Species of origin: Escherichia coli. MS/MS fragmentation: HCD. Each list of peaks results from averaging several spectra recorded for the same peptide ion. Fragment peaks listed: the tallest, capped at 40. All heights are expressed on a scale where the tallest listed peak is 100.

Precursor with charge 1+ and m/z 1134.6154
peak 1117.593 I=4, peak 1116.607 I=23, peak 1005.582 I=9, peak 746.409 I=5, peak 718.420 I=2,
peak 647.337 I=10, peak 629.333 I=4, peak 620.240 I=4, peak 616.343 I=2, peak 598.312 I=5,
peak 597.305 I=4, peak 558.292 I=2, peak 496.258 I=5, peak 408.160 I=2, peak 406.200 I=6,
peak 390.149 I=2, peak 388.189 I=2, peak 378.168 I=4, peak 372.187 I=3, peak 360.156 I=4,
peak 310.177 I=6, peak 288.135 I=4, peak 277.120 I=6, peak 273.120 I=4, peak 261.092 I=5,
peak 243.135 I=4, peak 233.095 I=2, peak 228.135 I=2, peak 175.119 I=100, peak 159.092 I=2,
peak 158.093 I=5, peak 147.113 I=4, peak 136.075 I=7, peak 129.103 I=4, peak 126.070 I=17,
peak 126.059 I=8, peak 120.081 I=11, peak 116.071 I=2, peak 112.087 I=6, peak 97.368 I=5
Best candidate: ELYLGAVVDR (confident, 99%)
Mods: none; Molecular formula: C51H83N13O16; Matched intensity: 61%; Protein match: Succinate--CoA ligase [ADP-forming] subunit beta (sucC, P0A836); Protein positions: 107-116; Order not shown by the fragments: G5-A6, V8-D9
Interpreted peaks:
- 112.087: immonium R-NH3
- 136.075: immonium Y
- 175.119: y1
- 228.135: internal GAV
- 243.135: b2
- 406.200: b3
- 558.292: b5-H2O
- 616.343: y6
- 629.333: b6-H2O
- 647.337: b6
- 718.420: a7
- 746.409: b7
- 1005.582: y9
- 1116.607: parent-H2O
- 1117.593: parent-NH3